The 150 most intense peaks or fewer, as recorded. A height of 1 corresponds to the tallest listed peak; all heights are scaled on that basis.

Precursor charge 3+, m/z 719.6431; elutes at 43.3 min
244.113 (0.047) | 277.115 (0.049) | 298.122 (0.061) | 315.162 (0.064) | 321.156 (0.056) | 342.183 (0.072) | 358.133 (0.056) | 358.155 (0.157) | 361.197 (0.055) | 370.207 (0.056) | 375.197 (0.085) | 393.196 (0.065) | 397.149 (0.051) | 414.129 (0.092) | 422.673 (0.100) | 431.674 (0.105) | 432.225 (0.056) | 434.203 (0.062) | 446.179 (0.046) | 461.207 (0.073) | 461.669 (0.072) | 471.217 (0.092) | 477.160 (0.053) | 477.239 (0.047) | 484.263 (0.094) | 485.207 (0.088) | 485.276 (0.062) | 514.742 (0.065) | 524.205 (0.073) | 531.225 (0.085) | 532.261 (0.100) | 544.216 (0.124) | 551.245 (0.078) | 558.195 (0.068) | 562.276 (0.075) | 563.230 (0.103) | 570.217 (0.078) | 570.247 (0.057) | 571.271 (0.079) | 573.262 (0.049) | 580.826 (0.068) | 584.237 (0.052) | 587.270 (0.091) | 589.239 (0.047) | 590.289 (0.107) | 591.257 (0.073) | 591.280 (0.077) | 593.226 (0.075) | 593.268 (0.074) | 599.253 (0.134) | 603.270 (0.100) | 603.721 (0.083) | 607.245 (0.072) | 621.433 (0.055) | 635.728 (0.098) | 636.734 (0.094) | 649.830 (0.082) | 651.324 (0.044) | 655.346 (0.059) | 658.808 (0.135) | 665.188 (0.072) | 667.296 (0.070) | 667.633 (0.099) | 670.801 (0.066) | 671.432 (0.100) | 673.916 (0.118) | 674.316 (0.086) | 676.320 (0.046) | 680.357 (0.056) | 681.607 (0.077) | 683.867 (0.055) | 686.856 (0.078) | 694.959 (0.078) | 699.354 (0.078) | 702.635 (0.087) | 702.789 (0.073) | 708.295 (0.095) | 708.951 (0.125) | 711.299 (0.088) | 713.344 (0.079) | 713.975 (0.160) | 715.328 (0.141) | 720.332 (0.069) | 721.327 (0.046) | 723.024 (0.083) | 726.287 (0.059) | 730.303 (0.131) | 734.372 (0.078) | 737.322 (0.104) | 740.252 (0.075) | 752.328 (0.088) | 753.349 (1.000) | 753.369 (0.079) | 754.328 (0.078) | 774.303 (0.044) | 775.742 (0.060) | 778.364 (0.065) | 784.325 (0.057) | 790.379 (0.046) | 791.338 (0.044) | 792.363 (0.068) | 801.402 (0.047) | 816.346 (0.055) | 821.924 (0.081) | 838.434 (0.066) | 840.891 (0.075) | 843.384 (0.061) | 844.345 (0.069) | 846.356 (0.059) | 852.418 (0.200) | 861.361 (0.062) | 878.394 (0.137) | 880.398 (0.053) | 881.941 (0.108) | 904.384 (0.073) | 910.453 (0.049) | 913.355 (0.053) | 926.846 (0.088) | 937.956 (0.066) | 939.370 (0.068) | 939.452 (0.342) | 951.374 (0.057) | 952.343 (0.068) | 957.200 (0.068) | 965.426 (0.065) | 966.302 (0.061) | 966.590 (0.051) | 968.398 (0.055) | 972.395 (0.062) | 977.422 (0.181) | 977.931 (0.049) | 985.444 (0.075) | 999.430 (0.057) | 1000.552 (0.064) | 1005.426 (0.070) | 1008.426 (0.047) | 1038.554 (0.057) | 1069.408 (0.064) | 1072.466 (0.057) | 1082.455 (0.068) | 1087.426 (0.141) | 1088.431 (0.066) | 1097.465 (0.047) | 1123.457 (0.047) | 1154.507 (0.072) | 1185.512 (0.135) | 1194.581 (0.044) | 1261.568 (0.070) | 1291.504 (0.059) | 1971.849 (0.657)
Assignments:
y6 753.35
y8 939.45
y7 852.42
precursor-NH3 3+ 713.98
b9 1087.43
y10 1185.51
b6 730.30
b9 2+ 544.22
y5 590.29
b7 2+ 422.67
y3 375.20
y10 2+ 593.27
b12 2+ 702.79
b7 844.35
b9 13C 1088.43
b9-H2O 1069.41
b8 972.40
b13 2+ 784.33
NQD internal 358.13
a7 816.35
y5-NH3 573.26
Peptide matches:
- MNEHAFNQDMSVYNTAER - 99%
Mods: none
Molecular formula: C89H133N27O32S2
Calculated mass: 2155.9051 Da
Matched intensity: 24%
Cleavages seen: 9 of 17
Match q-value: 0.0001

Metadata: Proteins were subjected to digestion with trypsin. Spectra were acquired on timsTOF Pro.